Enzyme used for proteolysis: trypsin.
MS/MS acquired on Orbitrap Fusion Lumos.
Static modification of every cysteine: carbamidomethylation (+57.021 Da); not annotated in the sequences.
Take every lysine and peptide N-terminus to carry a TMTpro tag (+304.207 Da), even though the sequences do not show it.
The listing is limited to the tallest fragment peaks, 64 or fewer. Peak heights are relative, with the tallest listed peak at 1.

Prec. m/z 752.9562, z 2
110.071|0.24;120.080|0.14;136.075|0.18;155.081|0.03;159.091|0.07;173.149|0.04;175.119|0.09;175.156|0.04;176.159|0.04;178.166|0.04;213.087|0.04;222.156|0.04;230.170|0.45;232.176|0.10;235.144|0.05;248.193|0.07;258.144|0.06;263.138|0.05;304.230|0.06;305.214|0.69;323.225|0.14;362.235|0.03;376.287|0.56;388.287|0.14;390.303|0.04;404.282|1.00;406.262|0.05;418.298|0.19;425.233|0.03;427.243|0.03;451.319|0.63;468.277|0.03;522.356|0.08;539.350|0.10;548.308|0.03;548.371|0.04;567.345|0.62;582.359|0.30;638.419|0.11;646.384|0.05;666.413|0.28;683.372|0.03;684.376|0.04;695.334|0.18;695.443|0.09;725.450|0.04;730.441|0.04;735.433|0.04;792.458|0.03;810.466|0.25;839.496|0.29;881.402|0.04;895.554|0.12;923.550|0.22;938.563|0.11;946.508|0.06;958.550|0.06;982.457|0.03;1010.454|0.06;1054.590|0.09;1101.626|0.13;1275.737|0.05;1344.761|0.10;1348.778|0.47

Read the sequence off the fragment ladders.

A precursor at m/z 752.9562 with charge 2+ means a neutral mass of 1503.898 Da.

The y series goes from the C-terminus, and its starting value is water plus a proton (19.018):
y1 451.319: +432.301 = K(+304.21)
y2 582.359: +131.040 = M
y3 695.443: +113.084 = L/I
y5 839.496: +144.053 = tentatively G + S, order unknown
y6 938.563: +99.067 = V
y7 1101.626: +163.063 = Y
The gap from the last y ion to the whole peptide (MH+) is 403.28, which corresponds to V with the terminal +304.21

Series: b; read from: N-terminus; start: a proton (1.007):
b1 404.282: +403.275 = V with the terminal +304.21
b2 567.345: +163.063 = Y
b3 666.413: +99.068 = V
b5 810.466: +144.053 = tentatively G + S, order unknown
b6 923.550: +113.084 = L/I
b7 1054.590: +131.040 = M
From: last b ion; to: whole peptide (MH+ - H2O); difference: 432.30 = K(+304.21)

What the steps support is VYV[144.053 Da]LMK; they leave the rest open. L is written for L/I.

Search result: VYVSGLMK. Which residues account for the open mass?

Gap 144.053 -> SG (144.053)
Peptide mass: 1503.898 Da (calculated).

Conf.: 0.99
Fragment annotation:
451.319 → y1
582.359 → y2
695.443 → y3
839.496 → y5
938.563 → y6
1101.626 → y7
404.282 → b1
567.345 → b2
666.413 → b3
810.466 → b5
923.550 → b6
1054.590 → b7
735.433 → b4-H2O
792.458 → b5-H2O
376.287 → a1
539.350 → a2
638.419 → a3
895.554 → a6
235.144 → YV-CO internal
258.144 → SGL internal
263.138 → YV internal
136.075 → immonium Y
305.214 → tag ion